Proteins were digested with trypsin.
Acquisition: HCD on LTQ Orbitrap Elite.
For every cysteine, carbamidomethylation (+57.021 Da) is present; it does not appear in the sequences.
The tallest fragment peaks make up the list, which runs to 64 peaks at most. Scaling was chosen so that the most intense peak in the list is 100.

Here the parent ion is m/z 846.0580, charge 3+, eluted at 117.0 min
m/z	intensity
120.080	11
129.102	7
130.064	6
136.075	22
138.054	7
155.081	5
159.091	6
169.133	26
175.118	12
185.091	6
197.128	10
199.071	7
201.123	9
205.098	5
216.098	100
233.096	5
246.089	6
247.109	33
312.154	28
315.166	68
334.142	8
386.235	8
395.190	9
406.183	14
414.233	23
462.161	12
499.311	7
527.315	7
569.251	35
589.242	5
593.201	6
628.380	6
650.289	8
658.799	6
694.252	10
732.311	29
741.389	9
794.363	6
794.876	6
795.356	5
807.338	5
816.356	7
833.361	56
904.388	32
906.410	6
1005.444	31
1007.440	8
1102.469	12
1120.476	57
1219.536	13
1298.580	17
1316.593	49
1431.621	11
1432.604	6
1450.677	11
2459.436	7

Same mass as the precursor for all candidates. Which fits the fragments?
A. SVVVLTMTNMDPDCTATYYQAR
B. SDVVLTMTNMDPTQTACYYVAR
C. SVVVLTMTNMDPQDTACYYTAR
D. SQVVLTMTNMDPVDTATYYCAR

Answer D: SQVVLTMTNMDPVDTATYYCAR. Per candidate, the matched b and y ions number 1 for A, 1 for B, 5 for C and 16 for D.

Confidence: secure
Annotated peaks: 175.118 is y_1; 406.183 is y_3; 569.251 is y_4; 732.311 is y_5; 833.361 is y_6; 904.388 is y_7; 1005.444 is y_8; 1120.476 is y_9; 1219.536 is y_10; 1316.593 is y_11; 658.799 is y_11^2; 1431.621 is y_12; 216.098 is b_2; 315.166 is b_3; 414.233 is b_4; 527.315 is b_5; 1102.469 is y_9-18; 1298.580 is y_11-18; 650.289 is y_11-17^2; 199.071 is b_2-17; 741.389 is b_7-18; 169.133 is internal PV-28; 197.128 is internal PV; 233.096 is internal TM; 246.089 is internal NM; 312.154 is internal DPV; 334.142 is internal TMT; 462.161 is internal TNMD; 136.075 is imm Y